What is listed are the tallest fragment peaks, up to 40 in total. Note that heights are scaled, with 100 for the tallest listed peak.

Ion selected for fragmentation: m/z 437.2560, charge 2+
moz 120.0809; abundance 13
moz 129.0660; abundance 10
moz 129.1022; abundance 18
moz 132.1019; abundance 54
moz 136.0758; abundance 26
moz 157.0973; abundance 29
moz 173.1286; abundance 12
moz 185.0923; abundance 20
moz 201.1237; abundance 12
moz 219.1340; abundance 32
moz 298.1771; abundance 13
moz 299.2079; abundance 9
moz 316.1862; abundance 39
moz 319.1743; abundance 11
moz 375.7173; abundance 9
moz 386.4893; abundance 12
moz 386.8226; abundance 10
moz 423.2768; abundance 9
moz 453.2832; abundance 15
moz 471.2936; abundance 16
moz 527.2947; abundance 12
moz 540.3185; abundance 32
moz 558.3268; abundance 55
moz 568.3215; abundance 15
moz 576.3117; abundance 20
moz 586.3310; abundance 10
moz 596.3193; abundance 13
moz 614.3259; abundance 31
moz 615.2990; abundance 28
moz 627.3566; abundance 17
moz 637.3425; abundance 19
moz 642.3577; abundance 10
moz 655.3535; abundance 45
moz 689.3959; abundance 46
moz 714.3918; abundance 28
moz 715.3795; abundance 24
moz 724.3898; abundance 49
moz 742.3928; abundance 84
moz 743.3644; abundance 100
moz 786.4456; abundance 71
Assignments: 132.10: y1 +L, 219.13: y2 +S, 316.19: y3 +P, 299.21: b3 +KAV, 471.29: b5 +AT, 558.33: b6 +S, 201.12: y2-H2O, 298.18: y3-H2O, 453.28: b5-H2O, 540.32: b6-H2O
Match: KAVATSPSL
ID confidence: strong
Other contenders: KTQLSPSI, very weak
Formula: C38H68N10O13
Monoisotopic mass: 872.4967 Da
Mass error: +0.8 ppm
Explained intensity: 26%
Cleavages seen: 5 of 8
Organism: Homo sapiens
Observed mass: 872.497 Da
Order not fixed by the main ion series: K1-V3, A4-T5
Likely co-fragmented peptide: SPLRGGSSL, charge 2, m/z 437.24; its peaks: 185.09: b2, 568.32: b6, 576.31: y6, 655.35: b7, 689.40: y7, 786.45: y8

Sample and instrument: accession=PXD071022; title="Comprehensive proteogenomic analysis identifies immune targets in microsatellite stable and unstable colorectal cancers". The sample analysed here came from Homo sapiens. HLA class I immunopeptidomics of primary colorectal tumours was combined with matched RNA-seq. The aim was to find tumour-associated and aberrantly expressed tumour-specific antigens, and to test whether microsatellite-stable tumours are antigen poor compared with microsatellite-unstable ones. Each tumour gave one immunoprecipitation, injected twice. The sample: material: primary tumor tissue (colon); clinical group: colorectal adenocarcinoma; extract: HLA class I peptides (W6/32 immunoprecipitation). The spectra come from peptides that were not subjected to protease digestion. Instrument used: Orbitrap Ascend.